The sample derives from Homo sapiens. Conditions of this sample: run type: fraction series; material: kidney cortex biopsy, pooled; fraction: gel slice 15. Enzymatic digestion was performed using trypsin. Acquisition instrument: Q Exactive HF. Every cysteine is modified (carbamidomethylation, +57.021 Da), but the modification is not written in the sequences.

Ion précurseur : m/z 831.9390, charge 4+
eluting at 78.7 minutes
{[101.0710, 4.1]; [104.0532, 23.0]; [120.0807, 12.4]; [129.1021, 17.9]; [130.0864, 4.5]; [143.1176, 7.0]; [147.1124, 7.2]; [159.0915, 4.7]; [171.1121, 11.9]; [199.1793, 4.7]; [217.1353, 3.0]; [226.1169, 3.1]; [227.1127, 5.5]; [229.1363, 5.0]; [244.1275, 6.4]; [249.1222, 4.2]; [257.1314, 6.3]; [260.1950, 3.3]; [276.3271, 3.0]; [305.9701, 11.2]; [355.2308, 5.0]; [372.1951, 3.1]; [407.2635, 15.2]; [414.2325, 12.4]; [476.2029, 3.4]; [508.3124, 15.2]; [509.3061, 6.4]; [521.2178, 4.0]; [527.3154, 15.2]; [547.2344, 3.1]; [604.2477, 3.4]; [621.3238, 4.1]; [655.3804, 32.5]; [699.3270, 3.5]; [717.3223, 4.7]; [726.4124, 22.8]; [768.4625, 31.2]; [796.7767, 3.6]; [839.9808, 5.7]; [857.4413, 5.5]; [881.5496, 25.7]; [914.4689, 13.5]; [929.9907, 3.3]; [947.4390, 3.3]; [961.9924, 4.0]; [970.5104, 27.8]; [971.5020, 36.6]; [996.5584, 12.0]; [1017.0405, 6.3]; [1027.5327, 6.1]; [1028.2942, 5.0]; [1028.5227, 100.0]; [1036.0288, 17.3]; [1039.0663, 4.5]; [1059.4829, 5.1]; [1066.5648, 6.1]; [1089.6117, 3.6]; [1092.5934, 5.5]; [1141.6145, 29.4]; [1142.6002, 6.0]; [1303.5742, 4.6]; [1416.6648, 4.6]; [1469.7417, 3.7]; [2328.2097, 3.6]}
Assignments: 147.1124 y1 +K | 260.1950 y2 +L | 407.2635 y3 +F | 508.3124 y4 +T | 726.4124 y6 +AF | 914.4689 y8 +GM | 971.5020 y9 +G | 1028.5227 y10 +G | 1141.6145 y11 +I | 171.1121 b2 +VA | 414.2325 b4 +DK | 527.3154 b5 +I | 655.3804 b6 +Q | 768.4625 b7 +L | 881.5496 b8 +I | 996.5584 b9 +N(+0.98) | 621.3238 b11++ +NM | 1469.7417 b13 +LD | 970.5104 b17++ | 1036.0288 b18++ +M | 1092.5934 b19++ +I | 129.1021 y1-H2O | 130.0864 y1-NH3 | 509.3061 b5-H2O | 961.9924 b17-NH3++ | 1027.5327 b18-NH3++ | 143.1176 a2 | 244.1275 internal-DK | 249.1222 internal-FT | 355.2308 internal-IQL | 101.0710 immonium Q | 104.0532 immonium M | 120.0807 immonium F
Top candidate: VADKIQLIN(+0.98)NMLDKVNEMIIGGGMAFTFLK [80%]; VADKIQLINN(+0.98)MLDKVNEMIIGGGMAFTFLK [10%]
Protein: Phosphoglycerate kinase 1 (PGK1, P00558)
Protein's organism: Homo sapiens